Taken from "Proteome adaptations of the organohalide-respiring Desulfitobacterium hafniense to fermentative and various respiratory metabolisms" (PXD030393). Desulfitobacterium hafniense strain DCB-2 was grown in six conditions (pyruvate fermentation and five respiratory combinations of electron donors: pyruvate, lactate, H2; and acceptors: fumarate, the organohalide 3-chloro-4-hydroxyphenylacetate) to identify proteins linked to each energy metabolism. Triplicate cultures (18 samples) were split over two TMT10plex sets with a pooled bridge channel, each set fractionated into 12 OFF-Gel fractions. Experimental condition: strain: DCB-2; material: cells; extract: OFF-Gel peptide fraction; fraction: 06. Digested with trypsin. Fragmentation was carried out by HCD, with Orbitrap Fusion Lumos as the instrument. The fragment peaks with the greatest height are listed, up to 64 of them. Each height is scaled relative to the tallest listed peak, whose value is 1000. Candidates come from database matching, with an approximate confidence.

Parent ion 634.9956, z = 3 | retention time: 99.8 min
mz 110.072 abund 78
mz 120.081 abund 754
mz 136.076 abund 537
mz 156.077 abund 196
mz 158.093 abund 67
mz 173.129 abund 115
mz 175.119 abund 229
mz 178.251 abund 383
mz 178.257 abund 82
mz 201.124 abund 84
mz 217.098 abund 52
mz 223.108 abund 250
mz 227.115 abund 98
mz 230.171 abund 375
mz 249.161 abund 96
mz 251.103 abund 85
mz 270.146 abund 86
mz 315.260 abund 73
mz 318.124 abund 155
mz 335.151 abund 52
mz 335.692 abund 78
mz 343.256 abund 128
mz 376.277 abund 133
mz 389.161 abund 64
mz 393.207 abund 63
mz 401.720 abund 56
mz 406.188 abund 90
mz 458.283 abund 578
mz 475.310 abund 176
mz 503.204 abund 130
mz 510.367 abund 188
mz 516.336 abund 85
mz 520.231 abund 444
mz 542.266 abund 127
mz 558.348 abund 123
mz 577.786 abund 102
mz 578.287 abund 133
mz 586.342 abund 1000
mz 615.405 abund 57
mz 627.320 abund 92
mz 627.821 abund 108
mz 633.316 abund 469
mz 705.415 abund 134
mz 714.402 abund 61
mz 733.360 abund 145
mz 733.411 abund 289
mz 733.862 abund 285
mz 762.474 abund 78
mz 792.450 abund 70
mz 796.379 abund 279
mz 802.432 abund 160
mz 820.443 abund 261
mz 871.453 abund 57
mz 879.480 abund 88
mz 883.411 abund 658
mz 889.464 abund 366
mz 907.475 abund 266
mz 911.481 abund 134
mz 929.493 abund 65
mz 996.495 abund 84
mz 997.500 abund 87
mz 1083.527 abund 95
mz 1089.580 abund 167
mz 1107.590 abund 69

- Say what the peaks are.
  175.12 → y1+ +R
335.15 → y2+ +C[Carbamidomethyl]
406.19 → y3+ +A
520.23 → y4+ +N
633.32 → y5+ +I
796.38 → y6+ +Y
883.41 → y7+ +S
996.50 → y8+ +L
1083.53 → y9+ +S
542.27 → y9++
343.26 → b1+ +[TMT6plex]-L
458.28 → b2+ +D
586.34 → b3+ +Q
733.41 → b4+ +F
820.44 → b5+ +S
907.48 → b6+ +S
1107.59 → b8+ +LS
158.09 → y1-NH3+
318.12 → y2-NH3+
389.16 → y3-NH3+
503.20 → y4-NH3+
802.43 → b5-H2O+
889.46 → b6-H2O+
1089.58 → b8-H2O+
315.26 → a1+
558.35 → a3+
705.42 → a4+
792.45 → a5+
879.48 → a6+
173.13 → internal SL-CO
201.12 → internal SL
223.11 → internal SY-CO
251.10 → internal SY
120.08 → immonium F
136.08 → immonium Y
230.17 → tag ion
997.50 → y8+ 13C

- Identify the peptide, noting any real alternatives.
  {"[TMT6plex]-LDQFSSLSYINAC[Carbamidomethyl]R": "99%"}

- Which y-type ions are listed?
  y1, y2, y3, y4, y5, y6, y7, y8 and y9.